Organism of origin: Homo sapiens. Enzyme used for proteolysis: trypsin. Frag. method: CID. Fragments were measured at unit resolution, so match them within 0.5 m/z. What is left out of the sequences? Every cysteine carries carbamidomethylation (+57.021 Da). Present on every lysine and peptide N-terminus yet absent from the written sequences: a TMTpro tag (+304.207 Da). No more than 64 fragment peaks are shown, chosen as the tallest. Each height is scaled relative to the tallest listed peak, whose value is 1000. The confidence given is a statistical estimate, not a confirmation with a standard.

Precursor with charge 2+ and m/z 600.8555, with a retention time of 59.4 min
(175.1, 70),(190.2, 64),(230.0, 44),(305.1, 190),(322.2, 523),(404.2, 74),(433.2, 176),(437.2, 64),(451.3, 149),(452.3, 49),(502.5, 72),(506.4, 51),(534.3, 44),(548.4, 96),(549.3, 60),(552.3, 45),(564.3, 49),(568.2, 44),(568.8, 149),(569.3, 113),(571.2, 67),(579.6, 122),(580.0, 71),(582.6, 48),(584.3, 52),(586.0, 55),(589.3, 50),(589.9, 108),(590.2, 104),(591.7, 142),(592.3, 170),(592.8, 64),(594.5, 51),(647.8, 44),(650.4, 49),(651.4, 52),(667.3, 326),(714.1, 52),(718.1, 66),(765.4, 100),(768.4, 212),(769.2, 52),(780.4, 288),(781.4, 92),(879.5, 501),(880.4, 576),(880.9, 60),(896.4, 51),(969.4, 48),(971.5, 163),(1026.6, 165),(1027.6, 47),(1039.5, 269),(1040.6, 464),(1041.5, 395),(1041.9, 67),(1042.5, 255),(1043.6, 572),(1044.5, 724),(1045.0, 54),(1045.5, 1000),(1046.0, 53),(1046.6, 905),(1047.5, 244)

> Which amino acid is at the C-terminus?
It is arginine (R).

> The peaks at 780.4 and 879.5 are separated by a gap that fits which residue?
Gap: 99.1 | Match: valine (V) | Residue mass: 99.1

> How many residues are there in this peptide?
A total of 7 residues.

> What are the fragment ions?
322.2 -> y_2, 879.5 -> b_5, 667.3 -> b_3, 780.4 -> b_4, 768.4 -> y_6, 305.1 -> y_2-17, 433.2 -> b_1, 1026.6 -> b_6, 591.7 -> p-18^2+, 781.4 -> b_4 isotope, 404.2 -> y_3-17, 175.1 -> y_1, 769.2 -> y_6 isotope, 650.4 -> b_3-17, 1027.6 -> b_6 isotope, 534.3 -> y_4

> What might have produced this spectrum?
QYAIVFR, very likely, 95%

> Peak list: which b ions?
b1, b3, b4, b5 and b6.

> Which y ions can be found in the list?
y1, y2, y4 and y6.

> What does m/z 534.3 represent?
That peak, m/z 534.3, is y_4: the last 4 residues (IVFR), charge 1+.

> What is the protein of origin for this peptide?
Nuclear factor NF-kappa-B p100 subunit (NFKB2, Q00653), residues 284 to 290.